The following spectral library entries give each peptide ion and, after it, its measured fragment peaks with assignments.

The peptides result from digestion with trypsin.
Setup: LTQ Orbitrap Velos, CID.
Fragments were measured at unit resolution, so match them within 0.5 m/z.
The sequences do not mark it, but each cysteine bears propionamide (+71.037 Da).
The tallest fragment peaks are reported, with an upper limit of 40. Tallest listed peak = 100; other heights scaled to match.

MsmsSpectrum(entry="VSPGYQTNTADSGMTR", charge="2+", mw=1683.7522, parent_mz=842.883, mz_values=[551.2, 632.3, 666.3, 737.3, 741.0, 741.9, 750.0, 750.8, 793.5, 814.5, 824.6, 825.4, 833.9, 948.4, 952.4, 1053.5, 1054.4, 1134.6, 1181.5, 1182.5], intensity_values=[3, 1, 1, 1, 9, 1, 100, 2, 3, 1, 2, 4, 1, 1, 2, 3, 1, 1, 3, 1], assignment=["y5", "b6", "y6", "y7", "y14-H2O++", "", "y14++", "", "y15++", "", "", "", "", "b9", "", "y10", "y10 M+1", "", "y11", "y11 M+1"])
Conf.: 0.99